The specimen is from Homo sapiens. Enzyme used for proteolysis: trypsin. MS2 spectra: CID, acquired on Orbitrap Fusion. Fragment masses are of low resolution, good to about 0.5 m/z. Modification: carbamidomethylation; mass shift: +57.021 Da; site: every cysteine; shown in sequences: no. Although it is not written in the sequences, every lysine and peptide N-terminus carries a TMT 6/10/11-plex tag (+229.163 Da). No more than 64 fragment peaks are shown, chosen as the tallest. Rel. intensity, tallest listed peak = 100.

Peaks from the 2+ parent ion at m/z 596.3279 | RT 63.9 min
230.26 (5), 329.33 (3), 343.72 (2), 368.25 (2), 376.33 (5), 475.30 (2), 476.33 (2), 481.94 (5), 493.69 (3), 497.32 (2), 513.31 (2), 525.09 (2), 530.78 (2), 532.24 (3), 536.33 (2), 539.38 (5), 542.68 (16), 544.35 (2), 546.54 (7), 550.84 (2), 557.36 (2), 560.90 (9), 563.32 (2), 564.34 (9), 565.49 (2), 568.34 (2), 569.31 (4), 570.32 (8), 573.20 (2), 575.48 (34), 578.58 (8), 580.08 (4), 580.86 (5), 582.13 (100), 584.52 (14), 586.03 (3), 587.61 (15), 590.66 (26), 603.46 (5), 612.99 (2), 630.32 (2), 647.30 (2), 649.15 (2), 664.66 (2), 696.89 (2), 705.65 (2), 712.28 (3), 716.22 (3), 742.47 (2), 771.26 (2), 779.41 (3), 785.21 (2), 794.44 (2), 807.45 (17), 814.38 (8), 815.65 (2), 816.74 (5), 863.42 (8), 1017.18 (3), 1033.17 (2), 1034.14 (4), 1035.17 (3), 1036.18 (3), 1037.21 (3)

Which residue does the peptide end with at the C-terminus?
R = arginine.

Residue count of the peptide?
Its length is 8 residues.

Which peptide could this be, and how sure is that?
VFNGCPLR (confidence 0.99)

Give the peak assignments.
590.66: b(3), 807.45: b(5), 587.61: parent-H2O^2+, 863.42: y(7), 779.41: a(5), 329.33: b(1), 368.25: y(3)-NH3, 647.30: b(4)

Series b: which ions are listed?
b1, b3, b4 and b5.

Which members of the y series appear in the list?
y7.

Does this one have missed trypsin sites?
None were missed.